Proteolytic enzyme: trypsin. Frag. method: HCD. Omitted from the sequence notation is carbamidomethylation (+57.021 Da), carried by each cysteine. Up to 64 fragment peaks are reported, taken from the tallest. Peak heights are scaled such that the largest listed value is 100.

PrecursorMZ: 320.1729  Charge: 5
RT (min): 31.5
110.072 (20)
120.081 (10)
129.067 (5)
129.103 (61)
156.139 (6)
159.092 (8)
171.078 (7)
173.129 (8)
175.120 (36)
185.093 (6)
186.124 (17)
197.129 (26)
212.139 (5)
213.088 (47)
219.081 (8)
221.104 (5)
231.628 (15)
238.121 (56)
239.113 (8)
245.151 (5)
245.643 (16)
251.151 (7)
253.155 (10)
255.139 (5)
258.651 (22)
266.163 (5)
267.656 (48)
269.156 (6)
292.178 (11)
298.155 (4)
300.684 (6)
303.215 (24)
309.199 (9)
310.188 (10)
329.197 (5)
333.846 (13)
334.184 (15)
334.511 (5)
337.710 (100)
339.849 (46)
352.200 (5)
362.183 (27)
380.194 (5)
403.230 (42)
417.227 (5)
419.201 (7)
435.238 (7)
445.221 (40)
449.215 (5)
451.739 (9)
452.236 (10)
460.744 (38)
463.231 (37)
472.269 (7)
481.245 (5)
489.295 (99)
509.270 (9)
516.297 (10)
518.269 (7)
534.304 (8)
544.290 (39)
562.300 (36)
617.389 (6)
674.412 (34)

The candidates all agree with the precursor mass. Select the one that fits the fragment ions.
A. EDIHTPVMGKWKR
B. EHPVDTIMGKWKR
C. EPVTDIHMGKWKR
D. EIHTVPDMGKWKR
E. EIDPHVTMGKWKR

Answer: D

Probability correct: 99%
Marked peaks:
110.072	imm(H)
159.092	imm(W)
175.120	y1+
185.093	int PD-CO
186.124	int GK
197.129	int VP
213.088	int PD
221.104	int HT-H2O
239.113	int HT
245.151	y3++
251.151	int IH
269.156	y6+++
300.684	y4-NH3++
303.215	y2+
309.199	y4++
329.197	y5-NH3++
337.710	y5++
339.849	y8+++
352.200	a3+
362.183	b3-H2O+
380.194	b3+
403.230	y6++
435.238	int HTVP
451.739	y7-H2O++
460.744	y7++
463.231	b4-H2O+
472.269	y3-NH3+
481.245	b4+
489.295	y3+
509.270	y8++
562.300	b5-H2O+
617.389	y4+
674.412	y5+